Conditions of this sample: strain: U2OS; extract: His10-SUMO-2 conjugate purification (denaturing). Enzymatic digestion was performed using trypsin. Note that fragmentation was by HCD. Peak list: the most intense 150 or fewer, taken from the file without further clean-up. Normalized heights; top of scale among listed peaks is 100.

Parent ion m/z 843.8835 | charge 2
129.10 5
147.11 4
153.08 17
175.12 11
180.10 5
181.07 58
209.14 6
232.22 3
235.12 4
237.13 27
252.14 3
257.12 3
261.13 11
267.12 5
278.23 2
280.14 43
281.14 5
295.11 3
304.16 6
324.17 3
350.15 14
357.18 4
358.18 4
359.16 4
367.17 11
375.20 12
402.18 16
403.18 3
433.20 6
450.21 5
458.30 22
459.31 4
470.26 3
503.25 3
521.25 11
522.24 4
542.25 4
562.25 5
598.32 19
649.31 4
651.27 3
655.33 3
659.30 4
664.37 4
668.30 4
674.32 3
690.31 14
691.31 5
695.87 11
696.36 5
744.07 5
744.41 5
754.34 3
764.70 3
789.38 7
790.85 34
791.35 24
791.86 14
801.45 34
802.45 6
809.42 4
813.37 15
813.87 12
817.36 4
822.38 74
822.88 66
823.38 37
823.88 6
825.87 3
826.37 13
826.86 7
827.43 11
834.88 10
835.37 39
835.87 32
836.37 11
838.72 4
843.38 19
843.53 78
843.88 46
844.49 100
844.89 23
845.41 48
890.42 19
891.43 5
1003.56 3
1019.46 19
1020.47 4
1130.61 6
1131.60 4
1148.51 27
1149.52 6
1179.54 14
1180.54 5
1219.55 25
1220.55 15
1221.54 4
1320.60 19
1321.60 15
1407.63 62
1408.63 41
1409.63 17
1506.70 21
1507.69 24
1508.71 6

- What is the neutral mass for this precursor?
  It is 1685.752 Da, since (m/z − 1.00728) × 2 gives that value.

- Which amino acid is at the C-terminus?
  R = arginine.

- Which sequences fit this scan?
  (carb)-HVSTAEETVQEEER - secure

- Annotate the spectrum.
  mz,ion
153.08,a1
175.12,y1
181.07,b1
252.14,a2
280.14,b2
281.14,b2 isotope
304.16,y2
367.17,b3
433.20,y3
450.21,b4-H2O
521.25,b5-H2O
562.25,y4
668.30,b6
690.31,y5
789.38,y6
834.88,p-H2O^2
835.37,p-NH3^2
835.87,p-NH3^2 isotope
836.37,p-NH3^2 2nd isotope
890.42,y7
891.43,y7 isotope
1019.46,y8
1020.47,y8 isotope
1148.51,y9
1149.52,y9 isotope
1219.55,y10
1220.55,y10 isotope
1221.54,y10 2nd isotope
1320.60,y11
1321.60,y11 isotope
1407.63,y12
1408.63,y12 isotope
1409.63,y12 2nd isotope
1506.70,y13
1507.69,y13 isotope

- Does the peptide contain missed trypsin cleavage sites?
  Zero.